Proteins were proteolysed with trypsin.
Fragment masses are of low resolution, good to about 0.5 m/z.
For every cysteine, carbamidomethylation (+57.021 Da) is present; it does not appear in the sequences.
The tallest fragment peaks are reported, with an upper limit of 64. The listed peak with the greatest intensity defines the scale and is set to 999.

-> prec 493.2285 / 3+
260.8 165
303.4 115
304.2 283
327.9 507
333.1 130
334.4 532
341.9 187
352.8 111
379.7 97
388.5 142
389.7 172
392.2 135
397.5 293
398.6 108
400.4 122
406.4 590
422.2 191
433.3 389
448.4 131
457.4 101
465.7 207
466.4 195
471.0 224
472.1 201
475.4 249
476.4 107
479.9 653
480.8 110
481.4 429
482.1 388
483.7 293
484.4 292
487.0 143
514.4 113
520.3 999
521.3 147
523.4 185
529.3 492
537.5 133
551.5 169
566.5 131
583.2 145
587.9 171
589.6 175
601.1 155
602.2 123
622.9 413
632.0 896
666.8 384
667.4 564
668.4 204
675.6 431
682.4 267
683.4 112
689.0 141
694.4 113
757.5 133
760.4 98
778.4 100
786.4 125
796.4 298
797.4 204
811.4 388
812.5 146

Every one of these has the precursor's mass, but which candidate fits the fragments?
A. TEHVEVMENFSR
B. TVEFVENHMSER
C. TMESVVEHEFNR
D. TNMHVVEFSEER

D fits best.

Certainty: firm
Fragment annotation: y2 at 304.2 | y5^2 at 334.4 | b6^2 at 341.9 | b7^2 at 406.4 | y3 at 433.3 | y7^2 at 448.4 | b8^2 at 479.9 | y4 at 520.3 | y4 M+1 at 521.3 | b9^2 at 523.4 | y9^2 at 566.5 | b10^2 at 587.9 | y10^2 at 632.0 | y5 at 667.4 | y5 M+1 at 668.4 | b6 at 682.4 | b6 M+1 at 683.4 | y11^2 at 689.0 | y6 at 796.4 | b7 at 811.4 | b7 M+1 at 812.5